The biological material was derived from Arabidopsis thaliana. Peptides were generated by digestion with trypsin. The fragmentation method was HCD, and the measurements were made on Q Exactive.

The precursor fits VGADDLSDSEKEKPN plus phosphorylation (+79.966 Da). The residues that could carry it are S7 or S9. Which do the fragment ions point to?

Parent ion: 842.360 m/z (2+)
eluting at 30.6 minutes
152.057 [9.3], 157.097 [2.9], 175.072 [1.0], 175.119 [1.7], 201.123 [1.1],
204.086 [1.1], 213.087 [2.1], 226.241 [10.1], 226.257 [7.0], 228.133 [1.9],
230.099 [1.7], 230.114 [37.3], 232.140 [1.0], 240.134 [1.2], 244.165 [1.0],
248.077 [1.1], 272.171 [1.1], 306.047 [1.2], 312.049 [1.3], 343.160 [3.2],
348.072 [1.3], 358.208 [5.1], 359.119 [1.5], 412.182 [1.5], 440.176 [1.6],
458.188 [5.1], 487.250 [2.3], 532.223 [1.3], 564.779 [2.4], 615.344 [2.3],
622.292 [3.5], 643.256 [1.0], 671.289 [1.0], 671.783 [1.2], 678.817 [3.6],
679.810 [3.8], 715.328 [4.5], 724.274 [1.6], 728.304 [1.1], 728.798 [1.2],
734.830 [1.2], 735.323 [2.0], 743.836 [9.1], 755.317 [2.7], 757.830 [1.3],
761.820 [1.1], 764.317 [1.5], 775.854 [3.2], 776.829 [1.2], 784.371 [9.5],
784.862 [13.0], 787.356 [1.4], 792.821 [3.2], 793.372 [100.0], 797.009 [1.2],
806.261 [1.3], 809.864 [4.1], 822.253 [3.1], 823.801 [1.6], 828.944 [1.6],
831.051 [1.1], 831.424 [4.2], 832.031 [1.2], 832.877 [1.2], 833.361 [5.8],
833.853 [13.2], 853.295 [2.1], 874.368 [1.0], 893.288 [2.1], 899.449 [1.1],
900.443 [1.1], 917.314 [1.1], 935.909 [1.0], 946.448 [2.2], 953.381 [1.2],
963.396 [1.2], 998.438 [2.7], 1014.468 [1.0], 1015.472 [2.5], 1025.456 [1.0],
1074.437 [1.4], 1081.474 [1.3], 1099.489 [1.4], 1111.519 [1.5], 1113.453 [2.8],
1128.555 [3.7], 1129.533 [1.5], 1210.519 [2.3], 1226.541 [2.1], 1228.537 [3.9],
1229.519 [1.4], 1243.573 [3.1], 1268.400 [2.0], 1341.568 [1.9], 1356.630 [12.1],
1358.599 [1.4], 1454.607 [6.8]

site: S7 | peptide: VGADDLS(+79.97)DSEKEKPN. On the basis of y(7) at 831.424, b(8) at 853.295 and y(8) at 946.448, the site that fits is S7, not S9.

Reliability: high, 99%
Labelled peaks:
mz,ion
157.097,b(2)
213.087,y(2)-NH3
228.133,b(3)
230.114,y(2)
343.160,b(4)
358.208,y(3)
359.119,int. GADD
440.176,b(5)-H2O
458.188,b(5)
487.250,y(4)
564.779,y(10)-H3PO4^2+
615.344,y(5)
622.292,y(11)-H3PO4^2+
671.289,y(11)^2+
678.817,b(13)-H3PO4^2+
679.810,y(12)-H3PO4^2+
715.328,y(13)-H3PO4^2+
728.798,y(12)^2+
743.836,y(14)-H3PO4^2+
755.317,b(8)-H3PO4
764.317,y(13)^2+
792.821,y(14)^2+
793.372,parent-H3PO4^2+
831.424,y(7)
833.361,parent-H2O^2+
833.853,parent-NH3^2+
853.295,b(8)
946.448,y(8)
1015.472,y(9)-H3PO4
1099.489,b(11)-H3PO4
1113.453,y(9)
1128.555,y(10)-H3PO4
1226.541,y(10)
1228.537,b(12)-H3PO4
1243.573,y(11)-H3PO4
1341.568,y(11)
1356.630,b(13)-H3PO4
1358.599,y(12)-H3PO4
1454.607,b(13)